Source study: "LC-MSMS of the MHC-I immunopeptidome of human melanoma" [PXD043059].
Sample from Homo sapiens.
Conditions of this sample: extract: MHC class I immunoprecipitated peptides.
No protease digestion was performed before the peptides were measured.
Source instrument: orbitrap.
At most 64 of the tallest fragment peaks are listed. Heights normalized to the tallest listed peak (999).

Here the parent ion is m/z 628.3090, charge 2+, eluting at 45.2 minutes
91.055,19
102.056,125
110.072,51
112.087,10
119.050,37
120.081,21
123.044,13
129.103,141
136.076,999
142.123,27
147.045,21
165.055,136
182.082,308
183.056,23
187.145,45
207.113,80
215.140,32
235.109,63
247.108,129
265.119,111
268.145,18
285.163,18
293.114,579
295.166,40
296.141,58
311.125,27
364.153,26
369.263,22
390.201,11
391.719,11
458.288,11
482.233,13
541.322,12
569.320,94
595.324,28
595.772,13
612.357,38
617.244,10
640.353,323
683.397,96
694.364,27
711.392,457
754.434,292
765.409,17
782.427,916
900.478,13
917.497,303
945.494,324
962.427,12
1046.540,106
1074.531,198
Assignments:
* 182.082 = y1
* 311.125 = y2
* 569.320 = b5
* 285.163 = b5^2+
* 640.353 = b6
* 711.392 = b7
* 782.427 = b8
* 391.719 = b8^2+
* 945.494 = b9
* 1074.531 = b10
* 293.114 = y2-H2O
* 694.364 = b7-NH3
* 765.409 = b8-NH3
* 541.322 = a5
* 612.357 = a6
* 683.397 = a7
* 754.434 = a8
* 917.497 = a9
* 1046.540 = a10
* 207.113 = int(AY-CO)
* 235.109 = int(AY)
* 364.153 = int(AYE)
* 102.056 = Imm-E
* 112.087 = Imm-R-NH3
* 136.076 = Imm-Y
Assignment: RVNAQAAAYEY
Confidence in the match: near certain, 99%
Modifications: none | Theoretical neutral mass: 1254.5993 Da | Explained intensity: 84% | Backbone bonds with an ion: 6 of 10 | Protein's organism: Homo sapiens | Measured neutral mass: 1254.603 Da